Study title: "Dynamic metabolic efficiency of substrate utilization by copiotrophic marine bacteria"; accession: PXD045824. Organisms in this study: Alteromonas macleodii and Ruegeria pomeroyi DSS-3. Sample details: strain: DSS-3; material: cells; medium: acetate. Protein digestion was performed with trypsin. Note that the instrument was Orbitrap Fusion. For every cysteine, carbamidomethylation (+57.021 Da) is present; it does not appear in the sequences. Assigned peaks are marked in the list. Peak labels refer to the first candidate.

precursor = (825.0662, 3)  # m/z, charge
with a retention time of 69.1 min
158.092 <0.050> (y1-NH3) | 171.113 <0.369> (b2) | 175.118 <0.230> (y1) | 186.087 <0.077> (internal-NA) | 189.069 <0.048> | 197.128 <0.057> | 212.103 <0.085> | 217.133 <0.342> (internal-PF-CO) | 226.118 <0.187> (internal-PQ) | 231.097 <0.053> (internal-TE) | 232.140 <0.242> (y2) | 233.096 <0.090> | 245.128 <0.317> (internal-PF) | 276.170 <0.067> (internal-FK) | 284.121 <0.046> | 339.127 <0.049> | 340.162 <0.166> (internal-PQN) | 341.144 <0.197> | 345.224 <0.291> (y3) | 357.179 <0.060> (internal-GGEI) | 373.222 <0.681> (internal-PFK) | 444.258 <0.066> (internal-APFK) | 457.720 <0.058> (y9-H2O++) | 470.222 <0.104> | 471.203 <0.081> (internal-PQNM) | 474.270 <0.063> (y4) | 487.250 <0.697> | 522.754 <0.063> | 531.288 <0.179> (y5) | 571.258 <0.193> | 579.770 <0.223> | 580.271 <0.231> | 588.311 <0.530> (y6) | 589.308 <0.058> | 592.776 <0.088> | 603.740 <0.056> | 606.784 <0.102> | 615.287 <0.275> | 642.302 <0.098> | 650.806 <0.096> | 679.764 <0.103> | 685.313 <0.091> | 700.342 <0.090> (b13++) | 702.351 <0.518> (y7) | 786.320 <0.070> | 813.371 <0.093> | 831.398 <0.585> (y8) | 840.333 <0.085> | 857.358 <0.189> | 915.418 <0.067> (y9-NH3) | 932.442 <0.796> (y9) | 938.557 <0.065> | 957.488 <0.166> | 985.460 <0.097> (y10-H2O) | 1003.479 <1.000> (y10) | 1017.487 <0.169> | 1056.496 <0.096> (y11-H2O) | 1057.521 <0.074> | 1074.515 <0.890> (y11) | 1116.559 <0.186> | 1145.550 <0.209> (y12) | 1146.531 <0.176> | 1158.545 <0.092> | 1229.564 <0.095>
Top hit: VAPFKPQNMSNNAAATENGGEIGR (99%)
Mods: none; Monoisotopic mass: 2472.1816 Da; Error: -1.9 ppm; Explained intensity: 65%; Bond coverage: 13 of 23; Protein: Cobyric acid synthase (cobQ, Q5LU17); Measured neutral mass: 2472.177 Da; Order taken from the database: V1-A2, P3-N12